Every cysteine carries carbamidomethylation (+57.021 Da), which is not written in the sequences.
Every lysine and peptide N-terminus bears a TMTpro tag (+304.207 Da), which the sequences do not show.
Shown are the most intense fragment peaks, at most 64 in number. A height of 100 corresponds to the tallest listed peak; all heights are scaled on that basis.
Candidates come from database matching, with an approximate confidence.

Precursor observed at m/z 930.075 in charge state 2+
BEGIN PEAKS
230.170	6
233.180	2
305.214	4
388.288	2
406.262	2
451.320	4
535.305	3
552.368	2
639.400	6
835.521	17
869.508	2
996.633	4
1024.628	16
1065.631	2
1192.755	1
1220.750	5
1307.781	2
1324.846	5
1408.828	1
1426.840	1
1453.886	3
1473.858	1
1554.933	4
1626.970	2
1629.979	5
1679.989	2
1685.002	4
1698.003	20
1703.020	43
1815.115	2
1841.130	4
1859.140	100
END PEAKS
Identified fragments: y1 (451.32); y2 (552.37); y3 (639.40); y5 (835.52); y7 (1324.85); y8 (1453.89); b1 (406.26); b2 (535.31); b4 (1024.63); b6 (1220.75); b7 (1307.78); b8 (1408.83); a4 (996.63); a6 (1192.76); p (1859.14); cleaved tag (305.21)
Likeliest peptide: TEGKPVSTK (confidence 99%)
Theoretical neutral mass: 1858.1345 Da
Backbone bonds with an ion: 6 of 8
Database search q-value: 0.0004
From protein: Laminin subunit alpha-4 (LAMA4, A0A9F2R0Q6)
Organism: Python bivittatus
Measured neutral mass: 1858.135 Da

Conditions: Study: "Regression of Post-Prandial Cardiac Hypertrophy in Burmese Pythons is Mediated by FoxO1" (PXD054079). Organism: Python bivittatus. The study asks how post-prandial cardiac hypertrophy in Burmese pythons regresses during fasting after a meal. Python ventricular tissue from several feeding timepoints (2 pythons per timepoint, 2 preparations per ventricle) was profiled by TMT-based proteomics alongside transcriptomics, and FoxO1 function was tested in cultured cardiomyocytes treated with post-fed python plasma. Conditions of this sample: material: heart ventricle tissue; mixed: pooled feeding timepoints (TMT multiplex). Enzyme: trypsin. Measured on Q Exactive HF-X. Fragment peaks have been charge-reduced to 1+ wherever their charge could be determined.